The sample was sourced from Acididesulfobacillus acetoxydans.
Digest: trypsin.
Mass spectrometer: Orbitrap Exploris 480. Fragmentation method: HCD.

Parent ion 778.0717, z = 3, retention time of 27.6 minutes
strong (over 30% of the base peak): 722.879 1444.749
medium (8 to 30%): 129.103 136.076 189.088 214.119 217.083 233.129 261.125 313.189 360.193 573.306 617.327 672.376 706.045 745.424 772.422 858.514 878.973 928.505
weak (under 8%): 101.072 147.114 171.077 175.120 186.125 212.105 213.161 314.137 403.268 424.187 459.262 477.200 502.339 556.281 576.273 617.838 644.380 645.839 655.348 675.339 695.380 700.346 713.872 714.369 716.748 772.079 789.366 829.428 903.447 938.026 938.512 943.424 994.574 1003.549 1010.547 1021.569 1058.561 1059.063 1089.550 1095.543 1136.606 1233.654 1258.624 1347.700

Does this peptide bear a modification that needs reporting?
No, there is none to report.

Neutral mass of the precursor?
Result 2331.193 Da; calc: (m/z − 1.00728) × 3.

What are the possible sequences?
{"SEPYVVNVPGGPDYINEVAGKK": "almost certain"}

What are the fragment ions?
129.10 [y1-H2O], 136.08 [imm. Y], 147.11 [y1], 186.13 [int(GK)], 189.09 [a2], 212.11 [int(PGG)], 214.12 [int(VN)], 217.08 [b2], 233.13 [int(PY-CO)], 261.13 [int(PY)], 313.19 [int(VVN)], 314.14 [b3], 360.19 [int(PYV)], 403.27 [y4], 424.19 [int(PGGPD)], 459.26 [int(PYVV)], 477.20 [b4], 502.34 [y5], 573.31 [int(PYVVN)], 576.27 [b5], 617.33 [y11²⁺], 645.84 [y12²⁺], 672.38 [int(PYVVNV)], 675.34 [b6], 706.05 [y20³⁺], 713.87 [y14-H2O²⁺], 714.37 [y14-NH3²⁺], 722.88 [y14²⁺], 745.42 [y7], 772.08 [parent-H2O³⁺], 772.42 [y15²⁺], 829.43 [y16²⁺], 858.51 [y8], 878.97 [y17²⁺], 928.51 [y18²⁺], 1003.55 [y9-H2O], 1021.57 [y9], 1058.56 [y20²⁺], 1059.06 [y20²⁺+i], 1136.61 [y10], 1233.65 [y11], 1347.70 [y13], 1444.75 [y14]